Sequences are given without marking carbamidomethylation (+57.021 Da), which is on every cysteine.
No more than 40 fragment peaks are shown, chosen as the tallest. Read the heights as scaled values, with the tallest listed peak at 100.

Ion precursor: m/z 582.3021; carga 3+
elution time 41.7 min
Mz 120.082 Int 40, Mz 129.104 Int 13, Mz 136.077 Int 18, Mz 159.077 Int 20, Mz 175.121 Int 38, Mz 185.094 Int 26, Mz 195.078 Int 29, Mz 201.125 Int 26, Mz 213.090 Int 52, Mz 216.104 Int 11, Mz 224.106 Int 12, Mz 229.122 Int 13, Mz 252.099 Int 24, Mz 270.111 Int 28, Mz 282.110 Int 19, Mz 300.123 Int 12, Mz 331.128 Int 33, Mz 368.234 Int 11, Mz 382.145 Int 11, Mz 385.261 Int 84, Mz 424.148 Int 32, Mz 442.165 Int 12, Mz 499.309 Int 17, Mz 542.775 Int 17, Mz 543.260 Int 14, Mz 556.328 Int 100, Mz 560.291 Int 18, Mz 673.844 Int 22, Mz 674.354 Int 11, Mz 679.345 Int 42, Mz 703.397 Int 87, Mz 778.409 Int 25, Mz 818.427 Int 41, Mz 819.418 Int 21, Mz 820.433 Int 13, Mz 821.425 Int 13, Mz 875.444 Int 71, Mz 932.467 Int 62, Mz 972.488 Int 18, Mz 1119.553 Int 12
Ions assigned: 175.121: y1 +R, 679.345: y7, 778.409: y8 +V, 972.488: y10 +GH, 1119.553: y11 +F, 560.291: y11++, 673.844: y13++ +NL, 213.090: b2 +DP, 300.123: b3 +S, 195.078: b2-H2O, 282.110: b3-H2O, 185.094: a2, 120.082: immonium F
Best match: DPSVNLFGHVGSTTASR - 99%
Modified residues: none; Error: +17.4 ppm; Backbone bonds with an ion: 8 of 16; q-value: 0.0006; Protein: Lysine-specific histone demethylase 1A (KDM1A, O60341); Species: Homo sapiens; Precursor neutral mass: 1743.884 Da; Specificity: one end was not made by the enzyme

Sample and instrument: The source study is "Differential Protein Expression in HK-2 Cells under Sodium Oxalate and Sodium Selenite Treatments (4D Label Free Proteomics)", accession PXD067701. Material from Homo sapiens was analysed. Sample conditions: strain: HK-2; material: cells; treatment: sodium oxalate. Proteins were digested with trypsin. The spectra come from Q Exactive, and fragmentation was by HCD.